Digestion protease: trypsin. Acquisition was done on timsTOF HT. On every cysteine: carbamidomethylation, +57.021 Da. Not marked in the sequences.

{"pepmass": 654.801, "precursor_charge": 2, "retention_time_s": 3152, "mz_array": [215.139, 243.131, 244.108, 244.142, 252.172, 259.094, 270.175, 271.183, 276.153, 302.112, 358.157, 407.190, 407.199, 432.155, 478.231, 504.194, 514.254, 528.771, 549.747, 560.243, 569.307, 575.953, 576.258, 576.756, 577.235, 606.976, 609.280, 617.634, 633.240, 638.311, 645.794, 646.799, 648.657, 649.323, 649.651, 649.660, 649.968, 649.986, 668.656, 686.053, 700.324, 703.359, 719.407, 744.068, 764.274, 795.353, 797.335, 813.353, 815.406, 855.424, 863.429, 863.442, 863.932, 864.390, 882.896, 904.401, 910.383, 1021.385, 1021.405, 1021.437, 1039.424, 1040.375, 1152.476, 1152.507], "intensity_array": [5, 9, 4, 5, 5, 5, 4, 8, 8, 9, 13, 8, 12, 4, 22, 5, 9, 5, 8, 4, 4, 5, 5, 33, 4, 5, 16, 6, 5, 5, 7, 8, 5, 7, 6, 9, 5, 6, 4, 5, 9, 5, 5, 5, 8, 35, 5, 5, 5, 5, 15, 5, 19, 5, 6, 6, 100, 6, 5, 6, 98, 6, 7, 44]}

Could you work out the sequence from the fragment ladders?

Since the precursor at m/z 654.801 has charge 2+, its neutral mass is 1307.587 Da.

y series (read from the C-terminus; start 19.018, water plus a proton):
y2 276.153: +257.135 = a gap that may be A + W, or E + K, or R + T (this step gives no order)
y3 407.199: +131.046 = M
y4 478.231: +71.032 = A
y5 609.280: +131.049 = M
y6 795.353: +186.073 = W
y7 910.383: +115.030 = D
y8 1039.424: +129.041 = E
y9 1152.507: +113.083 = L/I
Subtracting the last y ion from MH+: 156.09 = a gap that may be R, or G + V (this step gives no order)

For the b series, read from the N-terminus and start from a proton (1.007):
b 514.254: +513.247 = residues not identified by this step
b 700.324: +186.070 = W

So far the sequence reads {156.09}LEDWMAM{257.135}, with masses in place of the unread parts. Leu and Ile weigh the same, so both are written L.

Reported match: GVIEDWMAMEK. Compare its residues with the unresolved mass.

Gap 156.09 -> GV (156.090)
Gap 257.135 -> EK (257.138)
The whole peptide comes to 1307.589 Da, against 1307.587 measured.

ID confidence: 0.99
Fragment matches:
252.172,b3-18
276.153,y2
302.112,DW internal
407.199,y3
478.231,y4
504.194,DWMA internal
514.254,b5
576.756,y9(2+)
609.280,y5
645.794,p-18(2+)
700.324,b6
795.353,y6
813.353,b7-18
910.383,y7
1021.405,y8-18
1039.424,y8
1152.507,y9